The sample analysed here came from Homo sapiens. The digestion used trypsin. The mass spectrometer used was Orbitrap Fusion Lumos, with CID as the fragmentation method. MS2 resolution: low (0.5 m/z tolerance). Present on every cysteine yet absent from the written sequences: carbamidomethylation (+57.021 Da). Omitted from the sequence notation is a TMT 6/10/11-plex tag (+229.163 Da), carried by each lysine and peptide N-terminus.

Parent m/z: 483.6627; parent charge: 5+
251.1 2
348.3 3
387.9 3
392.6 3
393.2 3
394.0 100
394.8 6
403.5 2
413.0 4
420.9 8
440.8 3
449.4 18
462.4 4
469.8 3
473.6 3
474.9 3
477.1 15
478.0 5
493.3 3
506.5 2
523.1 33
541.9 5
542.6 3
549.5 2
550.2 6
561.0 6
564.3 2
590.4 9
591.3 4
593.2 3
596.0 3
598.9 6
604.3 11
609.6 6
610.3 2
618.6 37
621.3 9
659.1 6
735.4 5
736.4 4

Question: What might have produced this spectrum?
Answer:
#1 YLDNIHLHPEEEKYR | 99%

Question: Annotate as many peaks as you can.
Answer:
| m/z | ion |
|---|---|
| 590.4 | y7(2+) |
| 394.0 | y7(3+) |
| 523.1 | y10(3+) |
| 393.2 | b1 |
| 621.3 | b3 |
| 735.4 | b4 |
| 618.6 | b8(2+) |
| 604.3 | b3-NH3 |
| 477.1 | y5(2+) or y9(3+) |

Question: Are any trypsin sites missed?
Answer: Uncut after K13; total 1.

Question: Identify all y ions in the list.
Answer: y7 and y10.

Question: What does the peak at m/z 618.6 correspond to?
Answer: The peak at m/z 618.6 belongs to b8(2+), i.e. the first 8 residues (YLDNIHLH), charge 2+.

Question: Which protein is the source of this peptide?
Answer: UBX domain-containing protein 6 (UBXN6, Q9BZV1), residues 181 to 195.